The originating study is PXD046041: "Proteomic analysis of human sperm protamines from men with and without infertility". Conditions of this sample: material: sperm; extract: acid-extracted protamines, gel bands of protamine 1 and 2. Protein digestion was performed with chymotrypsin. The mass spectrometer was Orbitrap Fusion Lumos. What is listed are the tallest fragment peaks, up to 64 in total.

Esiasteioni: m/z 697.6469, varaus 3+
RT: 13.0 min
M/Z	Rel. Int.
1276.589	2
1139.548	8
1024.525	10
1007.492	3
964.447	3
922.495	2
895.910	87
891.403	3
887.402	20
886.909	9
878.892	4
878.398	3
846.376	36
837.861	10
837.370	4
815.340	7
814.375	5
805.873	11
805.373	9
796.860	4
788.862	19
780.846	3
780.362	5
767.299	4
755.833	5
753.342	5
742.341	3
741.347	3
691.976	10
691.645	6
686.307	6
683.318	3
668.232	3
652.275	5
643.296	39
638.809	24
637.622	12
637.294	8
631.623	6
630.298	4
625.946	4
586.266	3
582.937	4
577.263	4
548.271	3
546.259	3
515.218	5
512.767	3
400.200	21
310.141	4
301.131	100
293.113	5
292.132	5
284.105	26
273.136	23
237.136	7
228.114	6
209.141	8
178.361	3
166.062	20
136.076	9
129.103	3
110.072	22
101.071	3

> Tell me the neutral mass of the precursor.
The neutral mass is 2089.919 Da, from (m/z − 1.00728) × 3.

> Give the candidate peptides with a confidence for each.
#1 YHVDANDHDQSRKSQQY, probability 99%

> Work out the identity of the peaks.
101.07 -> immonium Q, 110.07 -> immonium H, 136.08 -> immonium Y, 209.14 -> int(HV-CO), 237.14 -> int(HV), 273.14 -> a(2), 292.13 -> y(2)-H2O, 293.11 -> y(2)-NH3, 301.13 -> b(2), 310.14 -> y(2), 400.20 -> b(3), 512.77 -> y(8)²⁺, 586.27 -> b(5), 630.30 -> y(10)-NH3²⁺, 638.81 -> y(10)²⁺, 643.30 -> y(16)³⁺, 691.65 -> precursor-H2O³⁺, 691.98 -> precursor-NH3³⁺, 753.34 -> y(12)²⁺, 788.86 -> y(13)²⁺, 815.34 -> b(7), 837.37 -> y(14)-H2O²⁺, 837.86 -> y(14)-NH3²⁺, 846.38 -> y(14)²⁺, 886.91 -> y(15)-H2O²⁺, 887.40 -> y(15)-NH3²⁺, 891.40 -> b(15)²⁺, 895.91 -> y(15)²⁺, 964.45 -> y(16)²⁺, 1007.49 -> y(8)-NH3, 1024.53 -> y(8), 1139.55 -> y(9)